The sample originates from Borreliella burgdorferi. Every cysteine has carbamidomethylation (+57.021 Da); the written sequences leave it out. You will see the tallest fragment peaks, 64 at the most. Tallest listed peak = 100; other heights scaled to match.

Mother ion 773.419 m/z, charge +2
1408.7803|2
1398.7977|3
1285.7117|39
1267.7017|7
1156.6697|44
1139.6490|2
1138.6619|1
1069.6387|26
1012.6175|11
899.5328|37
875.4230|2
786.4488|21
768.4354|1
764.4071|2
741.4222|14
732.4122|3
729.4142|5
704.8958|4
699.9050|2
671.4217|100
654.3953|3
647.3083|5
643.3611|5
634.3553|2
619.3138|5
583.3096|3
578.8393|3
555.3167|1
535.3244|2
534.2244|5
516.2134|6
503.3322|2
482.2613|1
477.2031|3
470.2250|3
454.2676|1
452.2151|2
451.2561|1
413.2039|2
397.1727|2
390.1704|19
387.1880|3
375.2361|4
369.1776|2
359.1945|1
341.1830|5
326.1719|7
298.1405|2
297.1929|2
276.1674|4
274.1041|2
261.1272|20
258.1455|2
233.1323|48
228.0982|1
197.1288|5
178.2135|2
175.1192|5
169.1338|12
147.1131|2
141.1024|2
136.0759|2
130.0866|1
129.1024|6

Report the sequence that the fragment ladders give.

The precursor at m/z 773.419, charge 2+, has a neutral mass of 1544.823 Da.

y ladder as read from the C-terminus, with water plus a proton (19.018) as the base:
y1 175.1192: +156.1014 = R
y2 276.1674: +101.0482 = T
y3 375.2361: +99.0687 = V
y4 503.3322: +128.0961 = K
y6 671.4217: +168.0895 = tentatively A + P, order unknown
y7 786.4488: +115.0271 = D
y8 899.5328: +113.0840 = L/I
y9 1012.6175: +113.0847 = L/I
y10 1069.6387: +57.0212 = G
y11 1156.6697: +87.0310 = S
y12 1285.7117: +129.0420 = E
y13 1398.7977: +113.0860 = L/I
The last y ion falls 147.03 short of MH+, which corresponds to M(+15.99)

b series | from N-terminus | start H+ (1.007):
b2 261.1272: +260.1199 = tentatively L/I + M(+15.99), or P + Y, order unknown
b3 390.1704: +129.0432 = E
b4 477.2031: +87.0327 = S
b5 534.2244: +57.0213 = G
b6 647.3083: +113.0839 = L/I
b8 875.4230: +228.1147 = tentatively D + L/I, or E + V, order unknown

Putting the steps together: M(ox)LESGLLD(168.0895 Da)KVTR. This is not a full sequence. Read L as L or I.

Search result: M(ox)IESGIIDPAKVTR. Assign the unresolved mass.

168.0895: PA, 168.090 by calculation
Calculated mass 1544.823 Da; observed 1544.823 Da.

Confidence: 99%
Annotation: y1 = 175.1192; y2 = 276.1674; y3 = 375.2361; y4 = 503.3322; y6 = 671.4217; y7 = 786.4488; y8 = 899.5328; y9 = 1012.6175; y10 = 1069.6387; y10++ = 535.3244; y11 = 1156.6697; y11++ = 578.8393; y12 = 1285.7117; y12++ = 643.3611; y13 = 1398.7977; y13++ = 699.9050; b2 = 261.1272; b3 = 390.1704; b4 = 477.2031; b5 = 534.2244; b6 = 647.3083; b8 = 875.4230; y6-NH3 = 654.3953; y7-H2O = 768.4354; y11-H2O = 1138.6619; y11-NH3 = 1139.6490; y12-H2O = 1267.7017; y12-H2O++ = 634.3553; b2-CH4SO = 197.1288; b3-CH4SO = 326.1719; b4-CH4SO = 413.2039; b5-CH4SO = 470.2250; b5-H2O = 516.2134; b6-CH4SO = 583.3096; a2 = 233.1323; a6 = 619.3138; p-CH4SO++ = 741.4222; internal SGI = 258.1455; internal ESG = 274.1041; internal PAK = 297.1929; internal IESG = 387.1880